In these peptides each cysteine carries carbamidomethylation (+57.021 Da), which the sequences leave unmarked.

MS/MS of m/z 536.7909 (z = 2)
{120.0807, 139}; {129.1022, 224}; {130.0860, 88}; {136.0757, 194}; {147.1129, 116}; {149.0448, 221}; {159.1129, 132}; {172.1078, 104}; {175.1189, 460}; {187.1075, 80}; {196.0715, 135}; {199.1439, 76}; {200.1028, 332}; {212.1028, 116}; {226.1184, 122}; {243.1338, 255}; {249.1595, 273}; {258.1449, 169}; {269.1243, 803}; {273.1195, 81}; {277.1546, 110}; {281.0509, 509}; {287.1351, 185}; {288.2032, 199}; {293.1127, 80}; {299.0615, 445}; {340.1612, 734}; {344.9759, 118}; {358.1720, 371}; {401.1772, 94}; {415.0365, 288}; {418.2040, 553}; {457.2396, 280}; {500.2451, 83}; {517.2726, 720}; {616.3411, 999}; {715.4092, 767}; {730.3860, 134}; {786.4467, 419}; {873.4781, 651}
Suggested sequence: (carb)-GVSAVVVGADR (confidence 0.99)
Molecular formula: C44H77N15O16
Calculated mass: 1071.5673 Da
Intensity explained: 68%
Bonds covered: 7 of 10
From protein: Methylthioribose-1-phosphate isomerase (MRI1, Q9BV20)
Residues the ladder does not order: G1-V2, G8-D10
Interpreted peaks:
ion	m/z
y1	175.1189
y4	418.2040
y5	517.2726
y6	616.3411
y7	715.4092
y8	786.4467
y9	873.4781
b2	200.1028
b3	287.1351
b4	358.1720
b5	457.2396
y2-NH3	273.1195
y4-NH3	401.1772
y5-NH3	500.2451
b3-H2O	269.1243
b4-H2O	340.1612
a2	172.1078
VS-CO internal	159.1129
VS internal	187.1075
VV internal	199.1439
VSA internal	258.1449

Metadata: Sample origin: Homo sapiens. Conditions of this sample: clinical group: histologically normal; time: adult; material: monocytes; extract: basic reversed-phase peptide fractionation; method: basic reversed-phase fractionation, LTQ Orbitrap Elite; fraction: 17. Digested with trypsin. Fragmentation was carried out by HCD.